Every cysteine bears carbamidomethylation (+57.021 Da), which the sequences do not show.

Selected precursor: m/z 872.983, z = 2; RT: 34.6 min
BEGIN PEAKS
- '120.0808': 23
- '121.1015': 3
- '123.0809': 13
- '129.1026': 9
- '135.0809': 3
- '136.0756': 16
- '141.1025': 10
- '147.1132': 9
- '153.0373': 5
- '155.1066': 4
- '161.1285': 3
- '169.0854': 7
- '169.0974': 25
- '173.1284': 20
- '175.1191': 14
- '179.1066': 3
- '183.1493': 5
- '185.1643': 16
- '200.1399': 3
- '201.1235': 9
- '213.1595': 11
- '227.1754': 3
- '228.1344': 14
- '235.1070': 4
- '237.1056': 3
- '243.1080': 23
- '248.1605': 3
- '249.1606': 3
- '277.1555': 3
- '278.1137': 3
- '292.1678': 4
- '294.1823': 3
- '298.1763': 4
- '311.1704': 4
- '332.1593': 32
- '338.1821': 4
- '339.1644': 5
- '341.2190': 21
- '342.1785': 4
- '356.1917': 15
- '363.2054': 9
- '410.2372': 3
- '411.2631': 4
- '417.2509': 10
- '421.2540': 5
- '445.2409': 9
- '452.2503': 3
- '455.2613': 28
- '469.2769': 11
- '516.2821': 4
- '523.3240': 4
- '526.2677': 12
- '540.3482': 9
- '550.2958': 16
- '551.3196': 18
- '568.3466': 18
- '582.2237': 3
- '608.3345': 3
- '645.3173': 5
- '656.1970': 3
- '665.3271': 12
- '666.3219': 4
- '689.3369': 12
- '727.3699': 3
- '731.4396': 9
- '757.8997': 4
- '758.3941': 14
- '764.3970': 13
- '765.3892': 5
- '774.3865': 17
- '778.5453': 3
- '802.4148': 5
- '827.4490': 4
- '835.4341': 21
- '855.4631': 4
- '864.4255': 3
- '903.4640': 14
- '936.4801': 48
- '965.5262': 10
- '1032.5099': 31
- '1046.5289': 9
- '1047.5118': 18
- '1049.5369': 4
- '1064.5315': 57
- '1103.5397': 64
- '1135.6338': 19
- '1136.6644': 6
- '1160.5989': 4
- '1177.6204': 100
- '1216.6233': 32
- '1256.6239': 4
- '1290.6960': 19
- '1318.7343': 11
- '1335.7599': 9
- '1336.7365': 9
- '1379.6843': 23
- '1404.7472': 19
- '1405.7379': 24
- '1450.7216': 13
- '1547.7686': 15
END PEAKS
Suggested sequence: LVQNIIQTAVDQ[Deamidated]FVR
ID confidence: 0.99
Chemical formula: C78H129N21O24 | Monoisotopic mass: 1743.9519 Da | Matched intensity: 48% | Bonds covered: 12 of 14 | Neutral mass: 1743.951 Da
Fragment assignments: 1177.6204 [y10], 1064.5315 [y9], 936.4801 [y8], 455.2613 [b4], 120.0808 [imm F], 243.1080 [internal-QN], 835.4341 [y7], 341.2190 [b3], 1404.7472 [y12], 1290.6960 [y11], 1047.5118 [y9-NH3], 568.3466 [b5], 551.3196 [b5-NH3], 550.2958 [y4], 185.1643 [a2], 356.1917 [internal-QNI], 175.1191 [y1], 228.1344 [internal-VQ], 758.3941 [y13-NH3^2], 764.3970 [y6], 665.3271 [y5], 213.1595 [b2], 469.2769 [internal-QNII], 1046.5289 [y9-H2O], 540.3482 [a5], 421.2540 [y3], 757.8997 [y13-H2O^2], 1160.5989 [y10-NH3], 342.1785 [internal-VQN], 227.1754 [internal-II], 200.1399 [internal-VQ-CO]

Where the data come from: The sample was prepared from Homo sapiens. Peptides were generated by digestion with trypsin. Acquired with HCD fragmentation.